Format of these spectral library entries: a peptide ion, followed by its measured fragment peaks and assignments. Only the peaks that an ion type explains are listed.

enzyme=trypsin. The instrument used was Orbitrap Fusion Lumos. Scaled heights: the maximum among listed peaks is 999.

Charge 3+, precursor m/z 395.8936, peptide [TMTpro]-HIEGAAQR
110.071 115 <immonium H>
175.119 105 <y1>
200.103 44 <int(AQ)>
221.640 228 <b1++>
286.151 82 <y2-NH3>
303.177 39 <y2>
305.214 137 <cleaved tag>
328.162 27 <int(GAAQ)>
342.704 28 <b3++>
357.188 58 <y3-NH3>
371.214 70 <b4++>
374.214 92 <y3>
406.733 14 <b5++>
414.278 363 <a1>
442.273 999 <b1>
445.251 72 <y4>
485.246 36 <y5-NH3>
502.273 593 <y5>
555.356 38 <b2>
613.304 141 <y6-H2O>
631.315 604 <y6>
744.398 162 <y7>
Assignment confidence: 0.99

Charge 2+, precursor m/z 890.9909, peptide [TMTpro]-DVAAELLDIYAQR
175.119 222 <y1>
305.214 97 <cleaved tag>
420.241 493 <b1>
519.310 191 <b2>
537.276 118 <y4>
590.346 241 <b3>
650.362 999 <y5>
661.382 221 <b4>
765.382 144 <y6>
790.427 397 <b5>
903.507 160 <b6>
991.555 136 <y8>
1016.596 115 <b7>
1120.600 128 <y9>
1131.622 446 <b8>
1191.644 232 <y10>
1262.668 171 <y11>
1361.742 595 <y12>
Assignment confidence: 0.99